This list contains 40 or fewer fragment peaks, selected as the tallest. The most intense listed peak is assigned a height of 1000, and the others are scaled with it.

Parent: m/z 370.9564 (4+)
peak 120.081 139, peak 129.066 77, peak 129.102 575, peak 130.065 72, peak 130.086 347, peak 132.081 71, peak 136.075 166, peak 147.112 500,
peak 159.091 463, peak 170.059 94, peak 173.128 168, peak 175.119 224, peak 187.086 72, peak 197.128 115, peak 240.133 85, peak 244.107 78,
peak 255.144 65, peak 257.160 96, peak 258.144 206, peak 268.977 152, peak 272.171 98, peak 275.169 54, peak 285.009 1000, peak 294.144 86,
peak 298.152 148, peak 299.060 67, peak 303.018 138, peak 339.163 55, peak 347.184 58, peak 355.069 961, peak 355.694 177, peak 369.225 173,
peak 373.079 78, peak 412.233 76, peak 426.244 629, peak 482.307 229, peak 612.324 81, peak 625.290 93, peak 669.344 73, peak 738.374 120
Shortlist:
1. TKHEEILQNLQK - good, 90%
PTMs: none; Elemental formula: C64H109N19O21; Monoisotopic mass: 1479.8045 Da; Error: -5.4 ppm; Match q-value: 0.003; Protein: CAP-Gly domain-containing linker protein 1 (Clip1, Q922J3); Position in protein: 991-1002
Peak identities: y1-H2O at 129.102 | y1 at 147.112 | y1-NH3 at 130.086 | y2-NH3 at 258.144 | b6 at 738.374 | y2-H2O at 257.160 | b5 at 625.290 | y2 at 275.169

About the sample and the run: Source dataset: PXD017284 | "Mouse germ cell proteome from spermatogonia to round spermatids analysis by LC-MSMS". Sample origin: Mus musculus. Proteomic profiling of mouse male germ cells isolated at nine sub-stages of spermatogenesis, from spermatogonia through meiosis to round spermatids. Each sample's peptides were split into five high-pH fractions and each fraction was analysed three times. Protease used: trypsin. Mass spectrometer: Q Exactive HF. Fragmentation method: HCD.